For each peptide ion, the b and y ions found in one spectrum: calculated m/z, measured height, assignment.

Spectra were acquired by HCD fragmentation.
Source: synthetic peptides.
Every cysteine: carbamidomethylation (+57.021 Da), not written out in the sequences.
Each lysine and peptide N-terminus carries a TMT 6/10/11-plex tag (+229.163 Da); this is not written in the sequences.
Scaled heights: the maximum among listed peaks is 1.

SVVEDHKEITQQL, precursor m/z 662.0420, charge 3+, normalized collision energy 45
132.102 0.12 "y1" | 260.160 0.03 "y2" |
317.202 0.39 "b1" | 416.271 0.63 "b2" |
448.737 0.34 "b6(2+)" | 515.339 0.36 "b3" |
627.366 0.11 "b7(2+)" | 644.382 0.27 "b4" |
691.888 0.11 "b8(2+)" | 748.430 0.01 "b9(2+)" |
759.409 1.00 "b5" | 896.468 0.06 "b6"

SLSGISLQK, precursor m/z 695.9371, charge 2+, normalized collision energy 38
317.202 1.00 "b1" | 376.276 0.91 "y1" |
430.286 0.59 "b2" | 504.334 0.65 "y2" |
517.318 0.44 "b3" | 574.340 0.71 "b4" |
617.418 0.31 "y3" | 687.424 1.00 "b5" |
704.450 0.92 "y4" | 774.456 0.56 "b6" |
817.534 0.10 "y5" | 874.556 0.32 "y6" |
887.540 0.24 "b7" | 961.588 0.41 "y7" |
1015.599 0.23 "b8" | 1074.672 0.17 "y8"

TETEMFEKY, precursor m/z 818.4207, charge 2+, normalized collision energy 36
331.218 0.36 "b1" | 460.260 0.56 "b2" |
539.339 0.72 "y2" | 561.308 0.27 "b3" |
668.382 0.40 "y3" | 690.351 1.00 "b4" |
727.884 0.43 "b8(2+)" | 815.450 0.53 "y4" |
821.391 0.90 "b5" | 946.491 0.45 "y5" |
968.460 0.63 "b6" | 1075.533 0.26 "y6" |
1097.502 0.82 "b7" | 1176.581 0.42 "y7" |
1305.623 0.30 "y8"

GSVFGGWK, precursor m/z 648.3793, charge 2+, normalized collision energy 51
287.192 0.47 "b1" | 374.224 1.00 "b2" |
376.276 0.23 "y1" | 473.292 0.29 "b3" |
562.355 0.09 "y2" | 619.377 0.04 "y3" |
620.361 0.14 "b4" | 676.398 0.04 "y4" |
677.382 0.13 "b5" | 734.403 0.05 "b6" |
823.466 0.02 "y5"

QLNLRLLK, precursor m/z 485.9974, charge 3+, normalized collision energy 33
376.276 1.00 "y1" | 427.774 1.00 "b5(2+)" |
489.360 1.00 "y2" | 585.356 1.00 "b3" |
602.444 1.00 "y3"

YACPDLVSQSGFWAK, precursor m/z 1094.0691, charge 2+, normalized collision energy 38
376.276 0.93 "y1" | 393.234 1.00 "b1" |
447.313 0.63 "y2" | 464.271 0.75 "b2" |
624.301 0.60 "b3" | 633.392 0.37 "y3" |
721.354 0.01 "b4" | 780.461 0.09 "y4" |
836.381 0.65 "b5" | 924.514 0.15 "y6" |
949.465 0.22 "b6" | 1048.533 0.16 "b7" |
1052.573 0.05 "y7" | 1135.566 0.04 "b8" |
1139.605 0.19 "y8" | 1238.673 0.05 "y9" |
1263.624 0.02 "b9" | 1350.656 0.01 "b10" |
1351.757 0.05 "y10" | 1407.678 0.02 "b11" |
1554.746 0.01 "b12" | 1563.837 0.04 "y12"

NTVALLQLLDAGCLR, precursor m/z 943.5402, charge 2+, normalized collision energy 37
175.119 0.22 "y1" | 288.203 0.04 "y2" |
344.213 0.27 "b1" | 445.261 0.30 "b2" |
505.255 0.03 "y4" | 544.329 0.32 "b3" |
576.292 1.00 "y5" | 615.366 0.44 "b4" |
691.319 0.08 "y6" | 728.450 0.43 "b5" |
804.403 0.08 "y7" | 841.534 0.27 "b6" |
917.487 0.11 "y8" | 969.593 0.18 "b7" |
1045.546 0.16 "y9" | 1082.677 0.08 "b8" |
1158.630 0.21 "y10" | 1195.761 0.04 "b9" |
1271.714 0.18 "y11" | 1310.788 0.13 "b10" |
1342.751 0.28 "y12" | 1381.825 0.03 "b11" |
1441.820 0.14 "y13" | 1542.867 0.10 "y14" |
1711.961 0.04 "b14"